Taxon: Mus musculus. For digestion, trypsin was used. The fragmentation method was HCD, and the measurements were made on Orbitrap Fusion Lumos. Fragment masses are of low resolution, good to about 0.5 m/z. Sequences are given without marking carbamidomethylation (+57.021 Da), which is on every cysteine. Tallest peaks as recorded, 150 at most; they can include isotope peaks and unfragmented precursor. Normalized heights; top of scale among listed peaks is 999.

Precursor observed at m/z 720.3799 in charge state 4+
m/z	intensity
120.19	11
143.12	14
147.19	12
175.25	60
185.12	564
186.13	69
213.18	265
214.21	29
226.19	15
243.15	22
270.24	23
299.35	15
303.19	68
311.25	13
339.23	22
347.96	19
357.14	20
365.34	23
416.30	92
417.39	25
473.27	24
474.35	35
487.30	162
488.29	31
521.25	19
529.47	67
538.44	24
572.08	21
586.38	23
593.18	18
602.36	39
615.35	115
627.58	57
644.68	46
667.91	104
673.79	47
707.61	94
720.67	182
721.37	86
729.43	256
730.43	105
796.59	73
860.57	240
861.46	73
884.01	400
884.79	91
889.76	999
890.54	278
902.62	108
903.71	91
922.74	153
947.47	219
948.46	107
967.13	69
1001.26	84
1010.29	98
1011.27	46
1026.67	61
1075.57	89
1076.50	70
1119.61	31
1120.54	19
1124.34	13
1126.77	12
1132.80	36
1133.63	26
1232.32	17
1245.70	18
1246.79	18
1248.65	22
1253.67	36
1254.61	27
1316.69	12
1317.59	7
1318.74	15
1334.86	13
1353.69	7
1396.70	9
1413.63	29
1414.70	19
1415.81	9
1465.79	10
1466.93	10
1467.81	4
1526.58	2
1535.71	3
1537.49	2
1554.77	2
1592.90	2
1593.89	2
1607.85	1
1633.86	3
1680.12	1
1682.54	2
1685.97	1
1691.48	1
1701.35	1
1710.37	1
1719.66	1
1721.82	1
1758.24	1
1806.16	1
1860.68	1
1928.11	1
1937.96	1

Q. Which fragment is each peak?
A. 175.25 is y1 +R, 303.19 is y2 +Q, 416.30 is y3 +L, 487.30 is y4 +A, 615.35 is y5 +Q, 729.43 is y6 +N, 365.34 is y6++, 860.57 is y7 +M, 947.47 is y8 +S, 474.35 is y8++, 1075.57 is y9 +Q, 538.44 is y9++, 1413.63 is y13, 707.61 is y13++, 889.76 is y25+++, 922.74 is y26+++ +V, 213.18 is b2 +LV, 270.24 is b3 +G, 357.14 is b4 +S, 1465.79 is b14, 1633.86 is b16 +PA, 902.62 is b18++ +GL, 1010.29 is b20++ +QS, 1132.80 is b22++ +MN, 339.23 is b4-H2O, 1001.26 is b20-H2O++, 185.12 is a2, 586.38 is a6, 667.91 is b13-H2O++ or b20-H2O+++, 417.39 is y3 M+1, 488.29 is y4 M+1, 730.43 is y6 M+1, 861.46 is y7 M+1, 948.46 is y8 M+1, 1076.50 is y9 M+1, 1414.70 is y13 M+1, 1466.93 is b14 M+1

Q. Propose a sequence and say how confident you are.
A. LVGSEQAPGRDKNIPAGLQSMNQALQR
Match confidence: almost certain
Alternative assignments: nothing close

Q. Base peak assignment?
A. The peak at m/z 889.76 belongs to y25+++, i.e. the last 25 residues (GSEQAPGRDKNIPAGLQSMNQALQR), charge 3+.

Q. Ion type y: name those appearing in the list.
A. y1, y2, y3, y4, y5, y6, y7, y8, y9, y13, y25 and y26.

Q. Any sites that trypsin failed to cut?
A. Yes: after R10 and K12 (2 in all).

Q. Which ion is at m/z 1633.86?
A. The peak at m/z 1633.86 is b16: the first 16 residues (LVGSEQAPGRDKNIPA), charge 1+.